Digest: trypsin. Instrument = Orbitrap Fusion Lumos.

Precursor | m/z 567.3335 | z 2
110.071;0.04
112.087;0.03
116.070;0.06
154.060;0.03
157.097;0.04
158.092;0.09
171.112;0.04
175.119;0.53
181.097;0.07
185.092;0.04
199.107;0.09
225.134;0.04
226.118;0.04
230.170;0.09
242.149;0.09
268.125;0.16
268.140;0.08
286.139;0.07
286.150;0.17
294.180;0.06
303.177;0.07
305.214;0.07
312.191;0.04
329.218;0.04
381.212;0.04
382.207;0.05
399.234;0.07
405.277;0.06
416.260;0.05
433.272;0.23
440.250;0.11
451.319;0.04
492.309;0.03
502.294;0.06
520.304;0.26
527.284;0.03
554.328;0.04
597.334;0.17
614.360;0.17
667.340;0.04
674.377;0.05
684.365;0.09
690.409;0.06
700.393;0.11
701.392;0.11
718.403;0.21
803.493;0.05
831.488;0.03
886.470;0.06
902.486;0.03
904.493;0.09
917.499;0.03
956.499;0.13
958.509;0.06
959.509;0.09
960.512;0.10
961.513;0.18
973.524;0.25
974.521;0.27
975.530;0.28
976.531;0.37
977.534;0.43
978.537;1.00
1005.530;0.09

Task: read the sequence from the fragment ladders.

For the precursor at m/z 567.3335 in charge state 2+, the neutral mass is 1132.652 Da.

y ladder, read from the C-terminal end, beginning with water plus a proton (19.018):
y1 175.119: +156.101 = R
y2 303.177: +128.058 = Q
y3 416.260: +113.083 = L/I
y5 614.360: +198.100 = a gap that may be P + T (this step gives no order)
y6 701.392: +87.032 = S
Going from the last y ion to the whole peptide (MH+): 432.27 = Q with the terminal +304.21

We read the b series from the N-terminus, starting from a proton (1.007):
b1 433.272: +432.265 = Q with the terminal +304.21
b2 520.304: +87.032 = S
b4 718.403: +198.099 = a gap that may be P + T (this step gives no order)
b5 831.488: +113.085 = L/I
The whole peptide (MH+ - H2O) lies 284.16 above the last b ion, matching a gap that may be Q + R (this step gives no order)

These singly charged ions give only part of the sequence: (+304.21)-QS[198.099 Da]LQR. Mass does not tell L from I, so L stands for either.

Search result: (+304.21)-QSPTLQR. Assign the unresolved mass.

198.099 = PT (calculated 198.100)
Peptide mass: 1132.653 Da (calculated).

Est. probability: 0.99
Explained peaks:
112.087 → imm(R-NH3)
158.092 → y1-NH3
175.119 → y1
286.139 → int(SPT)
286.150 → y2-NH3
294.180 → int(PTL-H2O)
303.177 → y2
305.214 → tag ion
312.191 → int(PTL)
399.234 → y3-NH3
405.277 → a1
416.260 → y3
433.272 → b1
440.250 → int(PTLQ)
492.309 → a2
502.294 → b2-H2O
520.304 → b2
597.334 → y5-NH3
614.360 → y5
684.365 → y6-NH3
690.409 → a4
700.393 → b4-H2O
701.392 → y6
718.403 → b4
803.493 → a5
831.488 → b5